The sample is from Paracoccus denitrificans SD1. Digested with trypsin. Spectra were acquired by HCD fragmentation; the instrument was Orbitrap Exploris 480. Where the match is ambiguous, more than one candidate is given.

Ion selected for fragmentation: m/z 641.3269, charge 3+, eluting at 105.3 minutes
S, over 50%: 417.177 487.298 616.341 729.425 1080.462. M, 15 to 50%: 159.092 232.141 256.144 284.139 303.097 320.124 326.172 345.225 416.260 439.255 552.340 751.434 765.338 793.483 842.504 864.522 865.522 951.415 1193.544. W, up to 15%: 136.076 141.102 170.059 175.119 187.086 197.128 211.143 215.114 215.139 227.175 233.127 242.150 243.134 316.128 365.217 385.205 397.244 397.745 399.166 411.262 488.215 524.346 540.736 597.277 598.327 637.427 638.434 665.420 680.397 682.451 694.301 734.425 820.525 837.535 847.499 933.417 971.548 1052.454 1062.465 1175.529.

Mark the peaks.
175.119 = y1, 232.141 = y2, 345.225 = y3, 416.260 = y4, 487.298 = y5, 616.341 = y6, 729.425 = y7, 365.217 = y7^2, 842.504 = y8, 971.548 = y9, 694.301 = b6, 765.338 = b7, 951.415 = b8, 1080.462 = b9, 540.736 = b9^2, 1193.544 = b10, 597.277 = b10^2, 215.114 = y2-17, 598.327 = y6-18, 933.417 = b8-18, 1062.465 = b9-18, 1175.529 = b10-18, 215.139 = int. EI-28, 227.175 = int. IL, 242.150 = int. AIG, 243.134 = int. EI, 316.128 = int. WE, 385.205 = int. LEAA, 136.076 = imm(Y), 159.092 = imm(W)

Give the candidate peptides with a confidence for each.
KTYGDEAWEILEAAIGR
Conf.: confident
Probable co-eluting peptide: IPLDLLQAPWD [z=2] - 211.143 = b2, 320.124 = y2, 417.177 = y3, 439.255 = b4, 488.215 = y4, 552.340 = b5, 665.420 = b6, 793.483 = b7, 864.522 = b8